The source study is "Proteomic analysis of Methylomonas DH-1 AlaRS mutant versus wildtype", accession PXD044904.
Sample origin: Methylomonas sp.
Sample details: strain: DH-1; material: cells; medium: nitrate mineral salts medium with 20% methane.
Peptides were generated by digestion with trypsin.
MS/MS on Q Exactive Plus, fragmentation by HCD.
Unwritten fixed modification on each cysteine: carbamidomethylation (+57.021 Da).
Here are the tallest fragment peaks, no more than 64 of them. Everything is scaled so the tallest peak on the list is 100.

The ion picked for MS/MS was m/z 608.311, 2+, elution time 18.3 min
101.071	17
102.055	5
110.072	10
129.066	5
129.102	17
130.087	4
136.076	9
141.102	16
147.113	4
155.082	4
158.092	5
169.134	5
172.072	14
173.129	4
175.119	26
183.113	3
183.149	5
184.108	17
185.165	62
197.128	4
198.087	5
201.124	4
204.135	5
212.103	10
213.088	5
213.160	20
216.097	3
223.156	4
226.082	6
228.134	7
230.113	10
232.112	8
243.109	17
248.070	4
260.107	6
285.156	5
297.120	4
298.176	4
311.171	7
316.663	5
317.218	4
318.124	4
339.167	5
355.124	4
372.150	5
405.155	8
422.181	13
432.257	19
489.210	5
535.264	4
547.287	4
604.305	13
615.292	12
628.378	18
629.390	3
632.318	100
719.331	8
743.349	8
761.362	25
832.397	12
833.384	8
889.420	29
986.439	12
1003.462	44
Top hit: VLNGAEPISCR [very strong, 99%]
Modified residues: only the fixed ones
Elemental formula: C50H86N16O17S
Calculated monoisotopic mass: 1214.6078 Da
Explained intensity: 65%
Bonds covered: 8 of 10
Precursor neutral mass: 1214.607 Da
Residues the ladder does not order: V1-L2, S9-C10
Explained peaks:
101.071	17 <internal GA-CO>
102.055	5 <imm E>
110.072	10 <?>
129.066	5 <internal GA>
129.102	17 <?>
130.087	4 <?>
136.076	9 <?>
141.102	16 <?>
147.113	4 <?>
155.082	4 <?>
158.092	5 <y1-NH3>
169.134	5 <?>
172.072	14 <internal NG>
173.129	4 <internal IS-CO>
175.119	26 <y1>
183.113	3 <internal IS-H2O>
183.149	5 <?>
184.108	17 <?>
185.165	62 <a2>
197.128	4 <?>
198.087	5 <?>
201.124	4 <internal IS>
204.135	5 <?>
212.103	10 <?>
213.088	5 <?>
213.160	20 <b2>
216.097	3 <?>
223.156	4 <?>
226.082	6 <?>
228.134	7 <internal LN>
230.113	10 <?>
232.112	8 <?>
243.109	17 <internal NGA>
248.070	4 <internal SC>
260.107	6 <?>
285.156	5 <internal LNG>
297.120	4 <?>
298.176	4 <internal PIS>
311.171	7 <?>
316.663	5 <y5^2>
317.218	4 <?>
318.124	4 <y2-NH3>
339.167	5 <?>
355.124	4 <?>
372.150	5 <internal NGAE>
405.155	8 <y3-NH3>
422.181	13 <y3>
432.257	19 <?>
489.210	5 <?>
535.264	4 <y4>
547.287	4 <?>
604.305	13 <?>
615.292	12 <y5-NH3>
628.378	18 <?>
629.390	3 <?>
632.318	100 <y5>
719.331	8 <?>
743.349	8 <y6-H2O>
761.362	25 <y6>
832.397	12 <y7>
833.384	8 <?>
889.420	29 <y8>
986.439	12 <y9-NH3>
1003.462	44 <y9>